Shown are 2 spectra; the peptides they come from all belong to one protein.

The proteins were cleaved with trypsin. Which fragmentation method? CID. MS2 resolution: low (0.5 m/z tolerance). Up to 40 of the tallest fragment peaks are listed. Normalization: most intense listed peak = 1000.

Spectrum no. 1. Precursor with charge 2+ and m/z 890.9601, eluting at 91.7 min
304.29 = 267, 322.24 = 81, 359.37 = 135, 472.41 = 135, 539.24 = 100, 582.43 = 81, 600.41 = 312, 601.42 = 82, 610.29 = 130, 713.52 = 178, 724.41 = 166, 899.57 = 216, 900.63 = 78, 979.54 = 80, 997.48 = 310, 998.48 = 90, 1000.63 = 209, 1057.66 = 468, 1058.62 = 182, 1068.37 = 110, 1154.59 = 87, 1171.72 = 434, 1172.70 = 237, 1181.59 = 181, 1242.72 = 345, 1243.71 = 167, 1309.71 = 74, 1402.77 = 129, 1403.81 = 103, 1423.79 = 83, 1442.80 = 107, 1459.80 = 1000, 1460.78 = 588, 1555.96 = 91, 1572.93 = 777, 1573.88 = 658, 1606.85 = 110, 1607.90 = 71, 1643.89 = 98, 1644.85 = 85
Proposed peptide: HAIGC(+57.02)ANGTDAIQIALR, probability 0.99
Fragment matches:
359.37 y3+
472.41 y4+
600.41 y5+
713.52 y6+
899.57 y8+
1000.63 y9+
1057.66 y10+
1171.72 y11+
1242.72 y12+
1402.77 y13+
1459.80 y14+
1572.93 y15+
1643.89 y16+
322.24 b3+
539.24 b5+
610.29 b6+
724.41 b7+
997.48 b10+
1068.37 b11+
1181.59 b12+
1309.71 b13+
1606.85 b16+
1154.59 y11-NH3+
1442.80 y14-NH3+
304.29 b3-H2O+
979.54 b10-H2O+
582.43 y5-H2O+ or a6+
601.42 y5+ isotope
900.63 y8+ isotope
998.48 b10+ isotope
1058.62 y10+ isotope
1172.70 y11+ isotope
1243.71 y12+ isotope
1403.81 y13+ isotope
1460.78 y14+ isotope
1573.88 y15+ isotope
1607.90 b16+ isotope
1644.85 y16+ isotope

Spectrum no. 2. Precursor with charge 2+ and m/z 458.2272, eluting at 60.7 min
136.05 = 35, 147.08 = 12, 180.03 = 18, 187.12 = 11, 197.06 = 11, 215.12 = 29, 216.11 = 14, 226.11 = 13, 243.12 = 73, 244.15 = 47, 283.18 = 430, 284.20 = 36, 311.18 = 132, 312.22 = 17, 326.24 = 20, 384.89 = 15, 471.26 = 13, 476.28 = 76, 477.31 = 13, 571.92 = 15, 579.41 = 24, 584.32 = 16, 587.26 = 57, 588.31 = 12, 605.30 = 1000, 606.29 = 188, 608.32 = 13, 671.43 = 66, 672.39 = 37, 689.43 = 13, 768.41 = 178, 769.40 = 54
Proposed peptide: FYEESLK, probability 0.98
Fragment matches:
476.28 y4+
605.30 y5+
768.41 y6+
311.18 b2+
769.40 b6+
243.12 y2-NH3+
587.26 y5-H2O+
283.18 a2+
136.05 imm. Y
477.31 y4+ isotope
606.29 y5+ isotope

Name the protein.
Pyridoxal phosphate-dependent aminotransferase (B9G79_07925, A0A1Z3N7P2, Bdellovibrio bacteriovorus).

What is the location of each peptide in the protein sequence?
HAIGCANGTDAIQIALR (56-72), FYEESLK (264-270).

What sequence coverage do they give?
Coverage 6% (24/372 residues).